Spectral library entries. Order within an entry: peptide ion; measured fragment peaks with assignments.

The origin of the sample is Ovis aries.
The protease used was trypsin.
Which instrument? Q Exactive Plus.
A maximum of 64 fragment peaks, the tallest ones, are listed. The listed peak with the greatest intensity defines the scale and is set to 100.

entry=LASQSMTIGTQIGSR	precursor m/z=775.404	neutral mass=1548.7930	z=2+
Product m/z	I (%)	ion
110.0715	12
120.0810	6
126.0552	9
129.1022	15
130.0859	5
136.0758	8
138.0551	13
147.1127	10
157.1336	17	a_2
158.0922	4	y_1-NH3
159.0918	4
168.0654	4
173.1283	10
175.1188	17	y_1
181.0607	5
185.1284	20	b_2
186.0754	4
198.0868	6	internal SQ-H2O
199.0719	6
201.1233	9
204.0865	7
208.0456	4
210.0255	10
216.0979	22	internal SQ
226.1183	4
234.1444	9
254.1503	5	b_3-H2O
271.1764	5
272.1580	6	b_3
274.1868	5
285.1184	9	internal SQS-H2O
286.1020	8
287.1349	6	internal ASQ
302.1159	4
303.1286	10	internal SQS
319.1724	16	y_3
347.2289	4
364.2347	5
382.2072	5	b_4-H2O
400.2188	6	b_4
413.1480	4
432.2556	9	y_4
469.2404	4	b_5-H2O
560.3148	8	y_5
661.3601	13	y_6
700.3714	5	y_7-H2O
701.3469	7
718.3836	100	y_7
777.4263	4
831.4679	43	y_8
833.4651	4
919.4302	5
932.5155	71	y_9
935.5189	5
964.4977	6
982.4677	6
1018.4782	4
1063.5562	38	y_10
1089.5240	5
1132.5779	7	y_11-H2O
1150.5890	63	y_11
1261.6266	4	y_12-NH3
1278.6421	6	y_12
1365.6766	12	y_13
//
Chance of being right: 99%

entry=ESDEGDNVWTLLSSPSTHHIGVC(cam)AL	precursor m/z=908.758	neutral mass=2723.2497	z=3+
Product m/z	I (%)	ion
187.1434	26
189.0863	16	a_2
199.0712	30	b_2-H2O
215.1390	38
228.1341	24
232.0750	24
245.0765	48
270.1226	18
284.0871	18	internal DEG-H2O
287.0983	15	internal GDN
288.1342	17
296.0878	24
302.0972	18	internal DEG
314.0980	36	b_3-H2O
332.1077	15	b_3
363.1669	27	y_3
383.2065	27
443.1400	14	b_4-H2O
494.2736	33
536.2073	19
545.2136	17
560.2567	17	internal PSTHH
596.3126	16
609.2979	14
673.3331	18
708.3699	31
769.4037	48	y_7
808.3081	20
823.3922	19
828.2990	34	b_8-H2O
829.4367	21
847.4100	39
906.4551	20	y_8
916.4561	19
924.4694	17
960.4847	14
961.4733	14
1003.4863	17
1023.5117	30
1061.5149	19
1063.5376	14
1092.5312	53
1094.5238	22	y_10
1175.5662	33
1176.6047	17
1191.5951	88	y_11
1219.6357	15
1278.6213	56	y_12
1305.6505	14
1365.6603	100	y_13
1375.6671	35
1415.6473	16
1432.6678	14
1466.6687	16
1478.7433	64	y_14
1503.7180	27
1574.7529	42
1591.8025	26	y_15
1592.8397	22
1673.8093	17
1692.8762	33	y_16
1774.8773	21
1878.9414	16	y_17
1879.9670	25
//
Chance of being right: 99%

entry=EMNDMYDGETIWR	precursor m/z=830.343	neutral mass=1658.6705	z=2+
Product m/z	I (%)	ion
120.0809	19
129.1024	18
130.0865	7
133.0433	6
136.0757	22	immonium Y
138.0552	9
147.1131	9
158.0929	6	y_1-NH3
159.0922	10	immonium W
167.0813	22
175.1189	33	y_1
183.1495	6
184.0728	6
185.0919	28
202.0825	7	internal ND-CO
209.1400	6
213.0875	5
215.0857	8
217.1340	6
230.0771	22	internal ND
233.0952	27	a_2
237.1351	7
243.0796	10	b_2-H2O
245.1289	9
261.0914	10	b_2
263.1393	7
279.1338	6
328.1671	8
344.0924	7
344.1706	12	y_2-NH3
357.1232	22	b_3-H2O
361.1187	15	internal MND
361.1982	21	y_2
399.1355	6
421.2089	8
426.1464	13
455.1226	14
472.1491	57	b_4-H2O
474.2845	8	y_3
475.2338	6
490.1627	7	b_4
510.1671	6
528.1766	8
575.3296	30	y_4
587.2898	7
683.3448	10
704.3735	8	y_5
759.3746	18
761.3932	100	y_6
858.4100	6	y_7-H2O
859.4092	7
872.4621	7
876.4203	77	y_7
964.4519	7
1021.4776	6	y_8-H2O
1022.4681	6
1039.4840	96	y_8
1127.5168	6
1170.5216	35	y_9
1285.5613	23	y_10
1329.6461	7
1330.6493	7
1399.5989	17	y_11
1425.8229	9
//
Chance of being right: 99%

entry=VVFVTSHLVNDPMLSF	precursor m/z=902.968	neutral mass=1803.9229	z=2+
Product m/z	I (%)	ion
130.0648	12
136.0754	17
147.1124	12
159.0915	11
166.0856	26	y_1
171.1489	35	a_2
173.1282	14
174.0582	46
175.1189	17
185.1282	29
197.1281	19
199.1438	31	b_2
201.1048	17
201.1232	25
227.1024	12
229.0995	21
235.1180	14
243.1088	15
244.1290	37
253.1167	27	y_2
268.1652	24
272.1713	20
284.1600	11
296.1974	16
303.1005	96
346.2124	18	b_3
360.1551	12
367.2335	21
373.2539	14
381.2495	28
388.1894	14
399.2580	12
416.1845	56
417.1800	14
529.2705	17
586.2911	15
643.3265	13
685.3639	13
697.3474	17
708.3662	13
722.3348	13
744.3801	15
752.4022	18	b_7-H2O
767.3634	26
770.4187	20	b_7
784.4304	14
787.4677	12
815.4149	16
866.4397	13
883.5027	43	b_8
916.4686	35
982.5704	32	b_9
1013.5017	41
1029.5525	22
1090.4854	11
1096.6094	15	b_10
1130.5858	12
1211.6389	100	b_11
1217.6289	24
1251.6528	12
1274.6469	79
1307.6267	55
1387.7395	26
1439.7439	13	b_13
//
Chance of being right: 99%